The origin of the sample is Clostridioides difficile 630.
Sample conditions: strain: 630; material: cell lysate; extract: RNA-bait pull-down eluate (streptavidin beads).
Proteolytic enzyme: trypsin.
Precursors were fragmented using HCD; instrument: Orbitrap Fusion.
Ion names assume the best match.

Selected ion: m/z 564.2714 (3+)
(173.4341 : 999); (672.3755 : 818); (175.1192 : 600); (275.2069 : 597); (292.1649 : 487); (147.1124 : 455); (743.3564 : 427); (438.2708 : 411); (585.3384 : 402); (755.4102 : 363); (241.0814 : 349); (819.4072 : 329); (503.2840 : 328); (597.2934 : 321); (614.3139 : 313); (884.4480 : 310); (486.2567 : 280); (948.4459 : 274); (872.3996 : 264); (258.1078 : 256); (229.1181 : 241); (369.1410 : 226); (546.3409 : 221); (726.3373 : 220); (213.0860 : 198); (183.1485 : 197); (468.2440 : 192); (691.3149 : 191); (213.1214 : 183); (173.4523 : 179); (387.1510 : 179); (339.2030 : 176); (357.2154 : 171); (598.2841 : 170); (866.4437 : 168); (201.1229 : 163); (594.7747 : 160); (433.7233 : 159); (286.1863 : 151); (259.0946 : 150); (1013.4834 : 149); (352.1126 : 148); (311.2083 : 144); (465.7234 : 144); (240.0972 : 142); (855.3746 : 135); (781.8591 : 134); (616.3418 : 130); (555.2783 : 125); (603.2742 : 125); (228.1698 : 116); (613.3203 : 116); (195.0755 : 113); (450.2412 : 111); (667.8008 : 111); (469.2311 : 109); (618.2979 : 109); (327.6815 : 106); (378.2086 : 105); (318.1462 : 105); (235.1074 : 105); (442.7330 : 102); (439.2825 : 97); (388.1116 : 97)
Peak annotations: 147.1124 = y_1 +K | 275.2069 = y_2 +K | 438.2708 = y_3 +Y | 585.3384 = y_4 +F | 672.3755 = y_5 +S | 819.4072 = y_6 +M[+15.9949] | 948.4459 = y_7 +E | 603.2742 = y_9++ +QE | 667.8008 = y_10++ +E | 781.8591 = y_12++ +VE | 228.1698 = b_2 +KV | 357.2154 = b_3 +E | 486.2567 = b_4 +E | 614.3139 = b_5 +Q | 743.3564 = b_6 +E | 872.3996 = b_7 +E | 327.6815 = y_5-H2O++ | 755.4102 = y_6-CH4SO | 884.4480 = y_7-CH4SO | 465.7234 = y_7-H2O++ | 339.2030 = b_3-H2O | 468.2440 = b_4-H2O | 469.2311 = b_4-NH3 | 597.2934 = b_5-NH3 | 726.3373 = b_6-NH3 | 855.3746 = b_7-NH3 | 201.1229 = VE-CO internal | 229.1181 = VE internal | 235.1074 = SF internal | 240.0972 = EQ-H2O internal | 241.0814 = EE-H2O internal | 258.1078 = EQ internal | 259.0946 = EE internal | 292.1649 = YK internal | 369.1410 = EEQ-H2O internal | 387.1510 = EEQ internal
Sequence: KVEEQEEM[+15.9949]SFYKK, confident, 99%
Calculated monoisotopic mass: 1689.7920 Da | Bond coverage: 12 of 12 | Residues the ladder does not order: none